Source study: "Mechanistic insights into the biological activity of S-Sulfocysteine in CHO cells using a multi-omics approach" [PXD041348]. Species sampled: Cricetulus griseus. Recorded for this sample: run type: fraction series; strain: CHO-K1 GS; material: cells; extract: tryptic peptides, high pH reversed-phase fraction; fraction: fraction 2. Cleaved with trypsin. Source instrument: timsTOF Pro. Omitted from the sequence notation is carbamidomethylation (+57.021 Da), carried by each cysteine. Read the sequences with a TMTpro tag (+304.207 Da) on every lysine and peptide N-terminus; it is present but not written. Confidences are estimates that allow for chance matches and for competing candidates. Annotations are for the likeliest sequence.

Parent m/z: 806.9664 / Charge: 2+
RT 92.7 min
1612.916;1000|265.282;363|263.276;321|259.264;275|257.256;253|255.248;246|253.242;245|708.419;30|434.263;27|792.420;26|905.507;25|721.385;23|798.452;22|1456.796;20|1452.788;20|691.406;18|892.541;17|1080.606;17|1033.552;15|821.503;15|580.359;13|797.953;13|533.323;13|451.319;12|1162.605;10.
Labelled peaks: {"y1": 451.319, "y2": 580.359, "y3": 708.419, "y4": 821.503, "y5": 892.541, "y7": 1080.606, "b2": 533.323, "b4": 721.385, "b5": 792.420, "b6": 905.507, "b8": 1162.605, "parent-H2O²⁺": 797.953, "parent-NH3²⁺": 798.452, "parent": 1612.916}
Proposed sequence: EVGMALQEK, good
Mass error: +1.9 ppm
Intensity explained: 41%
Cleavages seen: 6 of 8
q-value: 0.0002
Protein match: aldose reductase (Akr1b1, G3HH30)
Organism: Cricetulus griseus
Neutral mass: 1611.918 Da